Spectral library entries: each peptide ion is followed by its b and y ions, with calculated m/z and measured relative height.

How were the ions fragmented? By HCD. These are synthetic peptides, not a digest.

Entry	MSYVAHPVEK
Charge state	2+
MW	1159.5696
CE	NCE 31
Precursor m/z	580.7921
    productMz:147.113; RelativeIntensity:120; id:y1
    productMz:219.080; RelativeIntensity:300; id:b2
    productMz:276.155; RelativeIntensity:130; id:y2
    productMz:305.171; RelativeIntensity:20; id:y5++
    productMz:340.690; RelativeIntensity:40; id:y6++
    productMz:375.224; RelativeIntensity:50; id:y3
    productMz:382.143; RelativeIntensity:270; id:b3
    productMz:390.224; RelativeIntensity:100; id:y7++
    productMz:471.756; RelativeIntensity:330; id:y8++
    productMz:472.277; RelativeIntensity:999; id:y4
    productMz:481.212; RelativeIntensity:60; id:b4
    productMz:515.272; RelativeIntensity:290; id:y9++
    productMz:552.249; RelativeIntensity:30; id:b5
    productMz:609.336; RelativeIntensity:310; id:y5
    productMz:680.373; RelativeIntensity:799; id:y6
    productMz:689.308; RelativeIntensity:110; id:b6
    productMz:779.441; RelativeIntensity:529; id:y7
    productMz:885.429; RelativeIntensity:40; id:b8
    productMz:942.504; RelativeIntensity:370; id:y8
    productMz:1014.471; RelativeIntensity:50; id:b9
    productMz:1029.536; RelativeIntensity:410; id:y9

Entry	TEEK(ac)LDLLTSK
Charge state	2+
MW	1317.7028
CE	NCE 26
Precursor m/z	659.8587
    productMz:147.113; RelativeIntensity:50; id:y1
    productMz:231.098; RelativeIntensity:789; id:b2
    productMz:234.145; RelativeIntensity:230; id:y2
    productMz:335.193; RelativeIntensity:410; id:y3
    productMz:360.140; RelativeIntensity:170; id:b3
    productMz:448.277; RelativeIntensity:210; id:y4
    productMz:480.292; RelativeIntensity:50; id:y8++
    productMz:530.246; RelativeIntensity:300; id:b4
    productMz:544.814; RelativeIntensity:430; id:y9++
    productMz:561.361; RelativeIntensity:220; id:y5
    productMz:609.335; RelativeIntensity:70; id:y10++
    productMz:643.330; RelativeIntensity:100; id:b5
    productMz:676.388; RelativeIntensity:649; id:y6
    productMz:758.357; RelativeIntensity:80; id:b6
    productMz:789.472; RelativeIntensity:899; id:y7
    productMz:871.441; RelativeIntensity:90; id:b7
    productMz:959.577; RelativeIntensity:490; id:y8
    productMz:984.525; RelativeIntensity:70; id:b8
    productMz:1085.573; RelativeIntensity:30; id:b9
    productMz:1088.620; RelativeIntensity:999; id:y9
    productMz:1217.662; RelativeIntensity:40; id:y10

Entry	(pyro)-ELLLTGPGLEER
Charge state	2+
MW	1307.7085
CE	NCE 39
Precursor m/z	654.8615
    productMz:175.119; RelativeIntensity:280; id:y1
    productMz:225.123; RelativeIntensity:50; id:b2
    productMz:304.162; RelativeIntensity:300; id:y2
    productMz:338.207; RelativeIntensity:390; id:b3
    productMz:350.685; RelativeIntensity:200; id:y6++
    productMz:379.196; RelativeIntensity:40; id:y7++
    productMz:433.204; RelativeIntensity:130; id:y3
    productMz:451.292; RelativeIntensity:40; id:b4
    productMz:546.288; RelativeIntensity:50; id:y4
    productMz:552.339; RelativeIntensity:90; id:b5
    productMz:603.310; RelativeIntensity:170; id:y5
    productMz:700.362; RelativeIntensity:470; id:y6
    productMz:757.384; RelativeIntensity:999; id:y7
    productMz:858.432; RelativeIntensity:879; id:y8
    productMz:971.516; RelativeIntensity:110; id:y9

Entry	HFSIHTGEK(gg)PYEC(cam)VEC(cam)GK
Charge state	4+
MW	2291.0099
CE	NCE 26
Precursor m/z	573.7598
    productMz:147.113; RelativeIntensity:100; id:y1
    productMz:204.134; RelativeIntensity:80; id:y2
    productMz:243.129; RelativeIntensity:40; id:b4++
    productMz:285.135; RelativeIntensity:70; id:b2
    productMz:311.658; RelativeIntensity:210; id:b5++
    productMz:362.182; RelativeIntensity:170; id:b6++
    productMz:364.165; RelativeIntensity:210; id:y3
    productMz:376.657; RelativeIntensity:140; id:y6++
    productMz:384.525; RelativeIntensity:60; id:b9+++
    productMz:455.214; RelativeIntensity:100; id:b8++
    productMz:471.230; RelativeIntensity:240; id:b11+++
    productMz:485.251; RelativeIntensity:130; id:b4
    productMz:493.208; RelativeIntensity:480; id:y4
    productMz:514.244; RelativeIntensity:480; id:b12+++
    productMz:571.236; RelativeIntensity:160; id:y9++
    productMz:576.283; RelativeIntensity:250; id:b9++
    productMz:592.276; RelativeIntensity:569; id:y5
    productMz:600.611; RelativeIntensity:60; id:b14+++
    productMz:622.310; RelativeIntensity:90; id:b5
    productMz:692.305; RelativeIntensity:110; id:y10++
    productMz:706.341; RelativeIntensity:180; id:b11++
    productMz:718.991; RelativeIntensity:90; id:y17+++
    productMz:752.307; RelativeIntensity:999; id:y6
    productMz:770.863; RelativeIntensity:180; id:b12++
    productMz:785.337; RelativeIntensity:120; id:y12++
    productMz:835.861; RelativeIntensity:200; id:y13++
    productMz:881.349; RelativeIntensity:420; id:y7
    productMz:1141.465; RelativeIntensity:230; id:y9

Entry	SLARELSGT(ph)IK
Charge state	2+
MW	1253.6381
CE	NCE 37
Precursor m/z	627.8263
    productMz:147.113; RelativeIntensity:999; id:y1
    productMz:201.123; RelativeIntensity:320; id:b2
    productMz:260.197; RelativeIntensity:340; id:y2
    productMz:272.160; RelativeIntensity:50; id:b3
    productMz:293.136; RelativeIntensity:30; id:y5++
    productMz:379.214; RelativeIntensity:30; id:b7++
    productMz:428.262; RelativeIntensity:170; id:b4
    productMz:557.304; RelativeIntensity:240; id:b5
    productMz:670.388; RelativeIntensity:480; id:b6
    productMz:757.420; RelativeIntensity:509; id:b7
    productMz:814.442; RelativeIntensity:649; id:b8